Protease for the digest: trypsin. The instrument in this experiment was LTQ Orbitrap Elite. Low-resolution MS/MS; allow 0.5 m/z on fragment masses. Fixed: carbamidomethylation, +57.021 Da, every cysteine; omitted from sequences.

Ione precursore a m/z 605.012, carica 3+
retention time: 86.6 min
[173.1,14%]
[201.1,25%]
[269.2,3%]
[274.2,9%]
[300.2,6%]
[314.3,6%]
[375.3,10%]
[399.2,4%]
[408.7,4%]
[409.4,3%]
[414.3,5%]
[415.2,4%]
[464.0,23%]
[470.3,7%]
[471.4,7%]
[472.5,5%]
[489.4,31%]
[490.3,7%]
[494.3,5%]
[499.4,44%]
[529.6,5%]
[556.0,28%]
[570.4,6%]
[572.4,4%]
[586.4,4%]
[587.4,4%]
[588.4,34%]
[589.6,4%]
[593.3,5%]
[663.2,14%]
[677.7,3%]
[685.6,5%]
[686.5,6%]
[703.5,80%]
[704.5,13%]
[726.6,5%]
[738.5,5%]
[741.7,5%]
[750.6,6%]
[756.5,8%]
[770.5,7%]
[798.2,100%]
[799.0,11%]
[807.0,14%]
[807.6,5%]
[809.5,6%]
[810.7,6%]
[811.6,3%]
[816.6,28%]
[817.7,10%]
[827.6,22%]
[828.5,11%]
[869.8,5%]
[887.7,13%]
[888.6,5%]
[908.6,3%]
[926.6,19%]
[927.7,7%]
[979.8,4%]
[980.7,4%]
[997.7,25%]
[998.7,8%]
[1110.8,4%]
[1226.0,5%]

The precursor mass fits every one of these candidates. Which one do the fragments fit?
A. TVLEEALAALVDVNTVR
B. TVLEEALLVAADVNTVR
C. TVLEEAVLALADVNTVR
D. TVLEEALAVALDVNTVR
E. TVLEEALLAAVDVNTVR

Selected: D, TVLEEALAVALDVNTVR.

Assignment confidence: 0.90
Matched peaks: 201.1 is b2; 274.2 is y2; 314.3 is b3; 375.3 is y3; 414.3 is b8^2; 464.0 is b9^2; 471.4 is y4-H2O; 489.4 is y4; 499.4 is b10^2; 556.0 is b11^2; 570.4 is y5-H2O; 572.4 is b5; 588.4 is y5; 589.6 is y5 iso1; 663.2 is b13^2; 703.5 is y6; 704.5 is y6 iso1; 738.5 is b7-H2O; 750.6 is y14^2; 756.5 is b7; 770.5 is b15^2; 798.2 is y15-H2O^2; 807.0 is y15^2; 809.5 is b8-H2O; 816.6 is y7; 817.7 is y7 iso1; 827.6 is b8; 828.5 is b8 iso1; 887.7 is y8; 888.6 is y8 iso1; 908.6 is b9-H2O; 926.6 is b9; 927.7 is b9 iso1; 997.7 is b10; 998.7 is b10 iso1; 1110.8 is b11